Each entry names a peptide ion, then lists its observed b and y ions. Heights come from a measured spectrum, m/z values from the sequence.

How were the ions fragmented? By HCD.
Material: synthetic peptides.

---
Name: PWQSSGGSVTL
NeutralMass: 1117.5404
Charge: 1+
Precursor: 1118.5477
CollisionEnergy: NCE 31
mz: [284.139,412.198,499.230,700.305,787.337,886.405]
rel_int: [0.730,1.000,0.290,0.100,0.180,0.140]
label: ["b2","b3","b4","b7","b8","b9"]

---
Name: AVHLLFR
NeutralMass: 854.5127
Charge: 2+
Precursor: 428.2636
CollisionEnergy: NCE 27
mz: [171.113,175.119,308.172,322.187,343.211,392.745,421.256,435.271,534.340,548.355,685.414]
rel_int: [0.030,0.040,0.140,0.040,1.000,0.070,0.030,0.190,0.010,0.330,0.230]
label: ["b2","y1","b3","y2","y5^2","y6^2","b4","y3","b5","y4","y5"]

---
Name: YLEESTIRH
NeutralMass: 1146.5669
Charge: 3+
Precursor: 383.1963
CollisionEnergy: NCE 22
mz: [156.077,213.135,263.658,277.155,307.174,312.178,371.696,425.262,436.217,492.759,526.310,613.342,742.384,871.427]
rel_int: [0.170,0.023,0.023,0.193,0.102,0.102,0.148,0.091,0.989,1.000,0.102,0.295,0.216,0.034]
label: ["y1","y3^2","y4^2","b2","y5^2","y2","y6^2","y3","y7^2","y8^2","y4","y5","y6","y7"]

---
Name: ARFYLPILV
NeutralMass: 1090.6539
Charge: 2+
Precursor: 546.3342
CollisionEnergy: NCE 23
mz: [118.086,231.170,326.184,374.711,375.214,431.253,441.307,487.795,651.361,861.498,974.582]
rel_int: [0.060,0.360,0.010,0.420,0.150,0.140,0.070,0.200,0.200,1.000,0.170]
label: ["y1","y2","b5^2","b6^2","b3","b7^2","y4","b8^2","b5","b7","b8"]

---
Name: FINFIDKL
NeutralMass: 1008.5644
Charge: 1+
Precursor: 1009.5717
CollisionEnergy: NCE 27
mz: [260.197,261.160,375.203,488.308,522.271,635.355,749.419,750.382,878.477]
rel_int: [0.150,0.190,1.000,0.240,0.950,0.450,0.300,0.280,0.150]
label: ["y2","b2","b3","y4","b4","b5","y6","b6","b7"]

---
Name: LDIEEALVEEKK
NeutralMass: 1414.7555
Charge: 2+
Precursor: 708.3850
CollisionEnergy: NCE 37
mz: [147.113,229.118,275.208,342.202,404.250,408.745,471.245,533.293,537.787,594.330,600.288,632.361,671.325,745.445,784.409,816.483,945.525,1074.568,1187.652,1302.679]
rel_int: [0.150,1.000,0.450,0.220,0.290,0.010,0.120,0.410,0.020,0.020,0.030,0.350,0.140,0.240,0.020,0.340,0.320,0.320,0.090,0.060]
label: ["y1","b2","y2","b3","y3","y7^2","b4","y4","y9^2","y10^2","b5","y5","b6","y6","b7","y7","y8","y9","y10","y11"]

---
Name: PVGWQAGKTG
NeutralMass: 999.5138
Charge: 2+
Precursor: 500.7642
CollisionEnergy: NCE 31
mz: [177.087,197.128,254.150,305.182,362.203,433.241,440.229,463.248,561.299,568.288,639.325,696.346,747.378,804.400,824.441,903.468]
rel_int: [0.260,0.510,0.310,0.130,0.210,0.320,0.120,0.030,0.150,0.110,0.070,0.070,0.120,1.000,0.100,0.310]
label: ["y2","b2","b3","y3","y4","y5","b4","b9^2","y6","b5","b6","b7","y7","y8","b8","y9"]

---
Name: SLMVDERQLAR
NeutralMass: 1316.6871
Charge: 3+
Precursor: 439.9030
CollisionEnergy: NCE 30
mz: [175.119,201.123,322.204,386.725,444.238,487.299,493.773,559.293,615.835]
rel_int: [0.060,0.100,0.050,0.370,0.090,0.020,0.210,1.000,0.030]
label: ["y1","b2","y5^2","y6^2","y7^2","y4","y8^2","y9^2","y10^2"]

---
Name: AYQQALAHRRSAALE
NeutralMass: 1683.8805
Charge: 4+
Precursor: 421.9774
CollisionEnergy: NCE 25
mz: [148.060,235.108,261.145,363.166,441.581,451.909,470.260,475.588,484.267,491.225,505.778,513.283,538.622,562.320,597.839,661.868,677.360,712.879,725.897]
rel_int: [1.000,0.390,0.050,0.100,0.010,0.120,0.090,0.600,0.120,0.080,0.390,0.160,0.100,0.270,0.180,0.140,0.080,0.490,0.030]
label: ["y1","b2","y2","b3","y12^3","b12^3","y8^2","b13^3","y13^3","b4","y9^2","b14^3","y14^3","y10^2","y11^2","y12^2","b12^2","b13^2","y13^2"]

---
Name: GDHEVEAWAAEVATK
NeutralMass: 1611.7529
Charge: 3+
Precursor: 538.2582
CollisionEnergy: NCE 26
mz: [147.113,248.160,309.676,310.115,319.198,345.195,369.656,418.266,438.235,439.157,462.696,498.215,533.733,547.309,598.254,618.346,667.268,689.383,738.305,875.462,924.385,946.499,995.422]
rel_int: [0.130,0.080,0.060,0.030,0.120,0.120,0.030,0.180,0.150,0.110,0.280,0.180,0.040,0.380,0.020,1.000,0.190,0.920,0.680,0.090,0.190,0.030,0.060]
label: ["y1","y2","y6^2","b3","y3","y7^2","b7^2","y4","y8^2","b4","b8^2","b9^2","b10^2","y5","b11^2","y6","b6","y7","b7","y8","b8","y9","b9"]

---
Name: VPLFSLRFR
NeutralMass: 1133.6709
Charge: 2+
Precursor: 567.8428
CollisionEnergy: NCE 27
mz: [175.119,197.128,310.213,322.187,413.240,457.281,469.782,478.288,518.309,591.373,678.405,813.498,825.473,938.557,960.567,1035.610]
rel_int: [0.180,0.140,0.070,0.070,0.040,0.040,0.090,0.020,1.000,0.030,0.090,0.050,0.080,0.080,0.090,0.020]
label: ["y1","b2","b3","y2","y6^2","b4","y7^2","y3","y8^2","y4","y5","b7","y6","y7","b8","y8"]

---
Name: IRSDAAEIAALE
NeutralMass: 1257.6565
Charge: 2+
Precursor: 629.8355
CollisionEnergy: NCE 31
mz: [148.060,261.145,332.182,372.188,403.219,428.730,464.248,472.251,499.767,543.289,614.326,743.368,856.452,927.489,998.527,1111.611]
rel_int: [0.230,0.480,0.040,0.100,0.040,0.620,0.570,0.030,0.090,0.030,0.060,0.640,0.280,0.400,1.000,0.080]
label: ["y1","y2","y3","b7^2","y4","b8^2","b9^2","b4","b10^2","b5","b6","b7","b8","b9","b10","b11"]

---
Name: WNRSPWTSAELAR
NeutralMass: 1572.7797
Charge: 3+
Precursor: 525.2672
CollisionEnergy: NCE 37
mz: [175.119,246.156,272.635,280.164,301.130,321.161,359.240,414.201,457.231,464.725,488.283,544.263,559.320,637.336,641.315,646.352,694.357,747.400,827.395,928.442,933.479,1015.474,1030.532,1117.564]
rel_int: [0.560,0.140,0.030,0.010,0.020,0.140,0.410,0.040,0.120,0.050,0.510,0.210,0.540,0.060,0.130,1.000,0.240,0.620,0.110,0.020,0.070,0.020,0.030,0.020]
label: ["y1","y2","b4^2","y5^2","b2","b5^2","y3","b6^2","b3","b7^2","y4","b4","y5","y11^2","b5","y6","y12^2","y7","b6","b7","y8","b8","y9","y10"]

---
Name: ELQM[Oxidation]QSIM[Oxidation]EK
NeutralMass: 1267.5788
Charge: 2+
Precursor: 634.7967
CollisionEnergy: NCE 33
mz: [147.113,243.134,276.155,371.193,423.191,536.275,623.307,751.365,898.401,1026.459]
rel_int: [0.410,0.120,0.340,0.150,0.920,0.430,1.000,0.560,0.690,0.230]
label: ["y1","b2","y2","b3","y3","y4","y5","y6","y7","y8"]